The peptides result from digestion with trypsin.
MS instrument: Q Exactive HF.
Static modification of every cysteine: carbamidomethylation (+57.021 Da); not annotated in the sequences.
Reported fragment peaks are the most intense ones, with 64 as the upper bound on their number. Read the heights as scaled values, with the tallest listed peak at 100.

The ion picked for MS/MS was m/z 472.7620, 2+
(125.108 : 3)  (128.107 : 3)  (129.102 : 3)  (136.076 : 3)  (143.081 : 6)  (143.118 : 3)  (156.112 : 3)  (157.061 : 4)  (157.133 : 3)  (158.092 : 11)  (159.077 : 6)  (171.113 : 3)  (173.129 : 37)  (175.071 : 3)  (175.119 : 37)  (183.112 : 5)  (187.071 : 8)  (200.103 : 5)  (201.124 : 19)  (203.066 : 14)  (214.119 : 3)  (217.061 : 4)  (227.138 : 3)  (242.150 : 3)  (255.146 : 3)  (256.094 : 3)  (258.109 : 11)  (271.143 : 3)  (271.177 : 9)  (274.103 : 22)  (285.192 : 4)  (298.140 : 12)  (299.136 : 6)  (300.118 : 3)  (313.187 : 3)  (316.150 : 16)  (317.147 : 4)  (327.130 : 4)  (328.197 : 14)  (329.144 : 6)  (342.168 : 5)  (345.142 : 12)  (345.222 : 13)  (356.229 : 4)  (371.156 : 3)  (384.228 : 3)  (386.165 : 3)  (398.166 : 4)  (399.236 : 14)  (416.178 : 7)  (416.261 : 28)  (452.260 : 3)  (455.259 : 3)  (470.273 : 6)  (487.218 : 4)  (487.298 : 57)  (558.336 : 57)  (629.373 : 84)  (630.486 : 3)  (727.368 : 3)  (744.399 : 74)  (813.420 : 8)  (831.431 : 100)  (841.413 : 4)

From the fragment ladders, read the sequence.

Since the precursor at m/z 472.7620 has charge 2+, its neutral mass is 943.509 Da.

y series | from C-terminus | start H2O + H+ (19.018):
y1 175.119: +156.101 = R
y3 345.222: +170.103 = a mass that would fit A + V, or G + L/I
y4 416.261: +71.039 = A
y5 487.298: +71.037 = A
y6 558.336: +71.038 = A
y7 629.373: +71.037 = A
y8 744.399: +115.026 = D
y9 831.431: +87.032 = S
Step from the last y ion to MH+: 113.09 = L/I

b ions, from the N-terminus, starting at a proton (1.007):
b2 201.124: +200.117 = a mass that would fit L/I + S, or T + V
b3 316.150: +115.026 = D

From these steps alone: LSDAAAA(170.103 Da)R. L = Leu or Ile.

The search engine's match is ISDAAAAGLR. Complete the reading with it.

Gap 170.103 -> GL (170.106)
Calculated mass 943.509 Da; observed 943.509 Da.

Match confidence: 99%
Peak annotations:
- 831.431: y9
- 629.373: y7
- 744.399: y8
- 487.298: y5
- 558.336: y6
- 173.129: a2
- 175.119: y1
- 416.261: y4
- 274.103: internal-SDA
- 201.124: b2
- 316.150: b3
- 203.066: internal-SD
- 399.236: y4-NH3
- 328.197: y3-NH3
- 345.222: y3
- 345.142: internal-SDAA
- 298.140: b3-H2O
- 158.092: y1-NH3
- 258.109: internal-DAA
- 271.177: y2-NH3
- 187.071: internal-DA
- 813.420: y9-H2O
- 159.077: internal-DA-CO
- 143.081: internal-AA
- 329.144: internal-DAAA
- 470.273: y5-NH3
- 183.112: b2-H2O
- 200.103: internal-AAG
- 143.118: internal-GL-CO
- 256.094: internal-SDA-H2O
- 313.187: internal-AAGL
- 171.113: internal-GL
- 214.119: internal-AAA
- 727.368: y8-NH3
- 242.150: internal-AGL
- 175.071: internal-SD-CO